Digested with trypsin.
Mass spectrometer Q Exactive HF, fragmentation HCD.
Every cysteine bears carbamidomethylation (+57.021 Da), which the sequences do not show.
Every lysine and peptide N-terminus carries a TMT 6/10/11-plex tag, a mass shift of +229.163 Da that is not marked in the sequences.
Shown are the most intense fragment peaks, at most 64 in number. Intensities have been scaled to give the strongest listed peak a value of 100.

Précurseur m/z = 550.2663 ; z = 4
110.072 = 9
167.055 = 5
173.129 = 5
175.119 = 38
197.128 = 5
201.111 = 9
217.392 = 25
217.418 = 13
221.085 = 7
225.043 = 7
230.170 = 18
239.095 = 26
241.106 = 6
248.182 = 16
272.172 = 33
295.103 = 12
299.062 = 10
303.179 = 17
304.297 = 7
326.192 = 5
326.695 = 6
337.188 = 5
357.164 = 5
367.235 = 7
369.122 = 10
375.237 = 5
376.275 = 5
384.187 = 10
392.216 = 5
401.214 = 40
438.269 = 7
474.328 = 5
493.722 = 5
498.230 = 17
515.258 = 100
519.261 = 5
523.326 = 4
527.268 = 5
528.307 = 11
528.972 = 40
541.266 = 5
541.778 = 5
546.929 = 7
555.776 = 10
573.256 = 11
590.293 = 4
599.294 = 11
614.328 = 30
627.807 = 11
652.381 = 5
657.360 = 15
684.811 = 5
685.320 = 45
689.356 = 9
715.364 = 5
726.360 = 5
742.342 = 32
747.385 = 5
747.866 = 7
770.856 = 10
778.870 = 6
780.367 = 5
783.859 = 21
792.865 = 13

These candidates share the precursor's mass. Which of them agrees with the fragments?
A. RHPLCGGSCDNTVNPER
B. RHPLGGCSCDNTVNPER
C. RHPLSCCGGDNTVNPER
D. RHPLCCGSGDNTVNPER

Answer D: RHPLCCGSGDNTVNPER.

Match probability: 0.99
Peak annotations: H immonium 110.072, y1 175.119, y3 2+ 201.111, whole tag 230.170, b4 2+ 367.235, y3-NH3 384.187, y3 401.214, y4-NH3 498.230, y4 515.258, b2 523.326, b6 2+ 527.268, b7 2+ 555.776, y11 2+ 573.256, b8-H2O 2+ 590.293, b8 2+ 599.294, y5 614.328, b9 2+ 627.807, b10 2+ 685.320, y6 715.364, b11 2+ 742.342, b12-H2O 2+ 783.859, b12 2+ 792.865